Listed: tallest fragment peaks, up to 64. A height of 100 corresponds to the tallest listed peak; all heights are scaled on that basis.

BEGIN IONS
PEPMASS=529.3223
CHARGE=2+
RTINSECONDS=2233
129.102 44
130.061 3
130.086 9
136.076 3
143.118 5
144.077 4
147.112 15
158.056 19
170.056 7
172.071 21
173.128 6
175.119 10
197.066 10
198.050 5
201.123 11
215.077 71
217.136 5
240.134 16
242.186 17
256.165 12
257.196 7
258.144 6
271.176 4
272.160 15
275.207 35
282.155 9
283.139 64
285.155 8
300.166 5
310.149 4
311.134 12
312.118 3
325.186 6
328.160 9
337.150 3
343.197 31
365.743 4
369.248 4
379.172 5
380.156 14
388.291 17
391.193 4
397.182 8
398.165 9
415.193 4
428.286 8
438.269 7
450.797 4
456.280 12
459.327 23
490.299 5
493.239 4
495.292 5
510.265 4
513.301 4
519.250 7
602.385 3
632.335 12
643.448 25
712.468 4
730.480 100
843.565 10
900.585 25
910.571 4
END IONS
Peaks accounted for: y1 = 147.112, y2 = 275.207, y3 = 388.291, y4 = 459.327, y6 = 643.448, y7 = 730.480, y7^2 = 365.743, y8 = 843.565, y9 = 900.585, y9^2 = 450.797, b1 = 158.056, b2 = 215.077, b3 = 328.160, b4 = 415.193, y1-H2O = 129.102, y1-NH3 = 130.086, y2-H2O = 257.196, y7-H2O = 712.468, b2-H2O = 197.066, b2-NH3 = 198.050, b3-H2O = 310.149, b3-NH3 = 311.134, b4-H2O = 397.182, b4-NH3 = 398.165, b5-H2O = 510.265, a1 = 130.061, a3 = 300.166, int LS-CO = 173.128, int LS = 201.123, int GLS-H2O = 240.134, int LK = 242.186, int LAA = 256.165, int GLS = 258.144, int SLA = 272.160, int SLAA = 343.197, int LAAL = 369.248
Top hit: [+43.0058]-NGLSLAALKK - 99%
Precursor error: +0.9 ppm
Neutral mass: 1056.630 Da

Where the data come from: The sample was sourced from Homo sapiens. Conditions of this sample: clinical group: histologically normal; time: fetal; material: heart; extract: basic reversed-phase peptide fractionation; method: basic reversed-phase fractionation, LTQ Orbitrap Elite; fraction: 08. Digested with trypsin. Fragmentation | HCD.